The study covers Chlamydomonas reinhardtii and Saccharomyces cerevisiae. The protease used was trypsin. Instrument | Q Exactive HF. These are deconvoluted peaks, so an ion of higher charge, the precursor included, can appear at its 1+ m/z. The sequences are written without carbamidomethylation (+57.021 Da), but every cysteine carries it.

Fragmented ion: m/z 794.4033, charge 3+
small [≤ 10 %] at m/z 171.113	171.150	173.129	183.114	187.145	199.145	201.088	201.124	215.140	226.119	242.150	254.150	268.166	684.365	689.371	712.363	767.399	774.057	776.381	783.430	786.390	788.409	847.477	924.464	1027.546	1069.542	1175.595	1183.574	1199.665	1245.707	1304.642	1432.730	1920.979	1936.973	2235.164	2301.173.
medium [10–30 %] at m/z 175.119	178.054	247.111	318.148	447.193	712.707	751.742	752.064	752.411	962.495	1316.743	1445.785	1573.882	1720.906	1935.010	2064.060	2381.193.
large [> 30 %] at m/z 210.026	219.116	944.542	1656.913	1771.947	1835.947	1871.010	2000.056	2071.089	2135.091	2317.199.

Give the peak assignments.
175.119 y(1) | 1245.707 y(11) | 1316.743 y(12) | 1445.785 y(13) | 1573.882 y(14) | 1720.906 y(15) | 1835.947 y(16) | 1935.010 y(17) | 2064.060 y(18) | 2135.091 y(19) | 247.111 b(2) | 318.148 b(3) | 447.193 b(4) | 1656.913 y(15)-CH4SO | 1771.947 y(16)-CH4SO | 1871.010 y(17)-CH4SO | 2000.056 y(18)-CH4SO | 2071.089 y(19)-CH4SO | 183.114 b(2)-CH4SO | 254.150 b(3)-CH4SO | 219.116 a(2) | 2381.193 p

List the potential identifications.
- M(ox)VAEVDM(ox)KEALASGQFRPLTR	almost certain, 99%

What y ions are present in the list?
y1, y11, y12, y13, y14, y15, y16, y17, y18 and y19.

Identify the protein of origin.
Elongation factor 3A (YEF3, P16521, Saccharomyces cerevisiae), residues 852 to 872.